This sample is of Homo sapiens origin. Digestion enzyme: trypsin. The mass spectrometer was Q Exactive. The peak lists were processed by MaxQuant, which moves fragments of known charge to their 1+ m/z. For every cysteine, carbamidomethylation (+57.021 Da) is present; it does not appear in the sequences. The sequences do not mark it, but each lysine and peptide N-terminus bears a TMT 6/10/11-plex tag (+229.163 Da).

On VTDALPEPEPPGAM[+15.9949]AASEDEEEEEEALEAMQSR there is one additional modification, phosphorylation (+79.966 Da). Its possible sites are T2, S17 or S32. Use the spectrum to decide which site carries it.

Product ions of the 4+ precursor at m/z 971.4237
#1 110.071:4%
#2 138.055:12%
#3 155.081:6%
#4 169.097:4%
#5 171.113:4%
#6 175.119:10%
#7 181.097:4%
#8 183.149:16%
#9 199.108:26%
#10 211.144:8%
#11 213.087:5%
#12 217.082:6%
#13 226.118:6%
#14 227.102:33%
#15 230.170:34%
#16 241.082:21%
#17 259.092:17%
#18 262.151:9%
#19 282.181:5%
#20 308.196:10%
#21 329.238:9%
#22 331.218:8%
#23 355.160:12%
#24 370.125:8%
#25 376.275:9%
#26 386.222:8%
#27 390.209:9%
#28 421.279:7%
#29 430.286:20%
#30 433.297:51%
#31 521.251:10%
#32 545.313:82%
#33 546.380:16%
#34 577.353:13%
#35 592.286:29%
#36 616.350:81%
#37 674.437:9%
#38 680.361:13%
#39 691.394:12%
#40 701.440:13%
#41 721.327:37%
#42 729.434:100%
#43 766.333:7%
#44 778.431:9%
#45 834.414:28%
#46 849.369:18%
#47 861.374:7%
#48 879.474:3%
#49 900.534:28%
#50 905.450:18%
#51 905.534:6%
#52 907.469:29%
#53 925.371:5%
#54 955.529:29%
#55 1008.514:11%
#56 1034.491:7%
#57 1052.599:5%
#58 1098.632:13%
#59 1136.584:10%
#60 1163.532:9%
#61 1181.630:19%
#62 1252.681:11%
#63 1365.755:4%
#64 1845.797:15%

Judged by b3 at 545.313, b4 at 616.350 and b5 at 729.434, the fit is to S17 and not to T2. A fit to y5 at 592.286, y6 at 721.327 and y7 at 834.414 is obtained with S17 and not with S32. The modification lies on S17, hence VTDALPEPEPPGAM[+15.9949]AAS[+79.9663]EDEEEEEEALEAMQSR.

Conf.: almost certain
Fragment annotation: {"729.434": "b5", "545.313": "b3", "616.350": "b4", "721.327": "y6", "230.170": "intact tag", "227.102": "int. PE", "955.529": "b7", "592.286": "y5", "834.414": "y7", "199.108": "int. PE-CO", "241.082": "int. EE-H2O", "430.286": "b2", "1181.630": "b9", "905.450": "y8", "259.092": "int. EE", "183.149": "int. LP-CO", "701.440": "a5", "521.251": "y4", "175.119": "y1", "1163.532": "y10", "329.238": "b1", "262.151": "y2", "390.209": "y3", "211.144": "int. LP", "1034.491": "y9", "226.118": "int. PGA", "217.082": "int. TD", "155.081": "int. PG", "282.181": "int. ALP"}